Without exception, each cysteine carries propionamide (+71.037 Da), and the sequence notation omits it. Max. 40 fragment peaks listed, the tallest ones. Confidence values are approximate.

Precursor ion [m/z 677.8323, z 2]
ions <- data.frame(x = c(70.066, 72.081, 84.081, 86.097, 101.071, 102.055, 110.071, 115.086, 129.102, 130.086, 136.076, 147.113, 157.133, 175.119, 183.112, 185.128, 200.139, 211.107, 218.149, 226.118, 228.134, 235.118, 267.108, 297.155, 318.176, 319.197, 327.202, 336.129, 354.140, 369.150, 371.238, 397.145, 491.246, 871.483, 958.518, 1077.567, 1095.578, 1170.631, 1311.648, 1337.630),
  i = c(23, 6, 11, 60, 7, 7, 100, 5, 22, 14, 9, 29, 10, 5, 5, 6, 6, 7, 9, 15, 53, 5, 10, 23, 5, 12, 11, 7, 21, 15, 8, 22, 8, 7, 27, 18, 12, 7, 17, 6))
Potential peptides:
1. (carb)-SEHPGLSIGDTAK, 85%
Explained intensity: 63%; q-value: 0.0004; From protein: High mobility group protein B2 (HMGB2, P26583); Protein positions: 115-127; Species: Homo sapiens; Neutral mass: 1353.650 Da
Identified fragments:
imm. P: 70.066
imm. K-17: 84.081
imm. L/I: 86.097
imm. E: 102.055
imm. H: 110.071
y1-18: 129.102
y1-17: 130.086
y1: 147.113
y2-18: 200.139
y2: 218.149
internal HP: 235.118
internal EH: 267.108
y3: 319.197
a3: 369.150
b3: 397.145
y5: 491.246
y10: 958.518
y11-18: 1077.567
y11: 1095.578

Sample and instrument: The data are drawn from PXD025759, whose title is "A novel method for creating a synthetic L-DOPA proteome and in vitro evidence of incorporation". The analysed material came from Homo sapiens. Proteins were proteolysed with trypsin. Acquisition was done on Q Exactive.